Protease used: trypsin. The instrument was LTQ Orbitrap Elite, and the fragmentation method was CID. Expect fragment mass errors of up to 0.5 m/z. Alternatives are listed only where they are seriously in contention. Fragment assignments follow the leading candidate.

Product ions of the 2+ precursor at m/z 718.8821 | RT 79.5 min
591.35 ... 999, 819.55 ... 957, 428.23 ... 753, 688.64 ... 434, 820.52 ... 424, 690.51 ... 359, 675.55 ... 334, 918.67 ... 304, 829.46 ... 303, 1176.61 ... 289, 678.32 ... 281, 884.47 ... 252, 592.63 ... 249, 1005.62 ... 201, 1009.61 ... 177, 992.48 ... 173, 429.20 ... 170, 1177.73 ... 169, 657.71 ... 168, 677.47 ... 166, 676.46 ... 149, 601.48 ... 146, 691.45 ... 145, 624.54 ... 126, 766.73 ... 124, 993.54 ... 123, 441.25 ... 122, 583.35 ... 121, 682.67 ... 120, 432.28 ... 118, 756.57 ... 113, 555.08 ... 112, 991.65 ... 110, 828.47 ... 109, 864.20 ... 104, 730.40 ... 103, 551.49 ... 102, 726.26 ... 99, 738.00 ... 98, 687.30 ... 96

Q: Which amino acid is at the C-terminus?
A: R, arginine.

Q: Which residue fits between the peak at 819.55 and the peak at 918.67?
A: With a residue mass of 99.07, valine (V) matches the gap of 99.12.

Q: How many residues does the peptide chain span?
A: 13 residues.

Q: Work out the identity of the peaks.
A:
y4	428.23
y4 iso1	429.20
b4	432.28
y5	591.35
b6-NH3	601.48
y6	690.51
y6 iso1	691.45
b7-NH3	730.40
y7	819.55
y7 iso1	820.52
b8-H2O	828.47
b8-NH3	829.46
y8	918.67
b9-H2O	991.65
b9-NH3	992.48
b9-NH3 iso1	993.54
y9	1005.62
b9	1009.61
y11	1176.61
y11 iso1	1177.73

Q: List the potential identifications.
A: FLGNSVEVYPVGR
Match confidence: 0.99

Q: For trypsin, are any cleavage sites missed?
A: None.